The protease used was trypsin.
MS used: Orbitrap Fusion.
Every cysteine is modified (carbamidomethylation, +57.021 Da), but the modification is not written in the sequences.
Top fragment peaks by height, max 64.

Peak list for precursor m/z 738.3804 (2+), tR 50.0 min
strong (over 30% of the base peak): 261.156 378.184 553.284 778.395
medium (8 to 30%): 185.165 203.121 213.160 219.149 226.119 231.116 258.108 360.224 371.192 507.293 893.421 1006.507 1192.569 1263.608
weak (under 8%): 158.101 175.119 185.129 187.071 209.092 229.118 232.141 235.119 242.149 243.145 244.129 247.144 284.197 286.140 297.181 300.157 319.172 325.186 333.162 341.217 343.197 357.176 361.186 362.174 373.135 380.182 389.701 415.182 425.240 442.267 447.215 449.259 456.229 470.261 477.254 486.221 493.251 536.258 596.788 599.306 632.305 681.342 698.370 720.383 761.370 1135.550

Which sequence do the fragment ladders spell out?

The precursor's neutral mass is 1474.746 Da, given m/z 738.3804 and charge 2+.

y series | from C-terminus | start H2O + H+ (19.018):
y1 175.119: +156.101 = R
y2 232.141: +57.022 = G
y3 319.172: +87.031 = S
y4 456.229: +137.057 = H
y5 553.284: +97.055 = P
y6 681.342: +128.058 = Q
y7 778.395: +97.053 = P
y8 893.421: +115.026 = D
y9 1006.507: +113.086 = L/I
y10 1135.550: +129.043 = E
y11 1192.569: +57.019 = G
y12 1263.608: +71.039 = A
The whole peptide (MH+) lies 212.15 above the last y ion, matching a gap that fits L/I + V (order open)

b ladder, starting at 1.007 for a proton, read from the N-terminus:
b2 213.160: +212.153 = a gap that fits L/I + V (order open)
b3 284.197: +71.037 = A
b4 341.217: +57.020 = G
b5 470.261: +129.044 = E
b7 698.370: +228.109 = a gap that fits D + L/I, or E + V, or M + P (order open)

These steps get as far as (212.153 Da)AGELDPQPHSGR, leaving the gaps open. I and L are not distinguished.

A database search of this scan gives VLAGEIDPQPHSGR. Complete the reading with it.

VL weighs 212.152, for the gap of 212.153.
Total: 1474.753 Da calculated, 1474.746 Da from the precursor.

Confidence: confident
Fragment annotation:
y(1) 175.119
internal-LA 185.129
a(2) 185.165
internal-GE 187.071
b(2) 213.160
internal-PQ 226.119
internal-ID 229.118
y(2) 232.141
internal-PH 235.119
internal-LAG 242.149
internal-AGE 258.108
b(3) 284.197
internal-GEI 300.157
y(3) 319.172
b(4) 341.217
internal-LAGE 371.192
y(7)(2+) 389.701
internal-GEID 415.182
a(5) 442.267
y(8)(2+) 447.215
y(4) 456.229
b(5) 470.261
y(5)-NH3 536.258
y(5) 553.284
y(11)(2+) 596.788
y(12)(2+) 632.305
y(6) 681.342
b(7) 698.370
y(7)-NH3 761.370
y(7) 778.395
y(8) 893.421
y(9) 1006.507
y(10) 1135.550
y(11) 1192.569
y(12) 1263.608